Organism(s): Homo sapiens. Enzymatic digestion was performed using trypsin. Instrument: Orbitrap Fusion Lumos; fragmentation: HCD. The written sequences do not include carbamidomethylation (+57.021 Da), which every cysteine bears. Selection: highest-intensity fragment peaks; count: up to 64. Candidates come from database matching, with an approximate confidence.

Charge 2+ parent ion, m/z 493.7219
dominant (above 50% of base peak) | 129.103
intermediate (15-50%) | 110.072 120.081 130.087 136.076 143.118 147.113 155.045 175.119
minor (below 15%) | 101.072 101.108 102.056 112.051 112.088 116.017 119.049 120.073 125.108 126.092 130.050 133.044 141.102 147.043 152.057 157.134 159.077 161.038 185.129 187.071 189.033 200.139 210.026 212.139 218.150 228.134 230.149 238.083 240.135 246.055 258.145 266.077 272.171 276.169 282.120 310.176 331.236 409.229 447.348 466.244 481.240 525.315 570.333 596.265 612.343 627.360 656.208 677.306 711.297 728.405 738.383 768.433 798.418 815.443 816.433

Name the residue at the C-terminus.
K (lysine).

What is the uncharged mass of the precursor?
That works out to 985.429 Da: (m/z − 1.00728) × 2.

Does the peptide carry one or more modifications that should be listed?
Yes, it bears formylation on the N-terminus.

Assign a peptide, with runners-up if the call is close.
[Formyl]-CGESGHLAK (90%)

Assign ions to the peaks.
{"y1": 147.11, "y2": 218.15, "y3": 331.24, "y5": 525.32, "y6": 612.34, "y8": 798.42, "b1": 189.03, "b2": 246.06, "b6": 656.21, "y1-H2O": 129.10, "y1-NH3": 130.09, "y2-H2O": 200.14, "a1": 161.04, "internal-SGH": 282.12, "K immonium": 101.11, "E immonium": 102.06, "H immonium": 110.07, "C(cam) immonium": 133.04}

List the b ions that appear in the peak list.
b1, b2 and b6.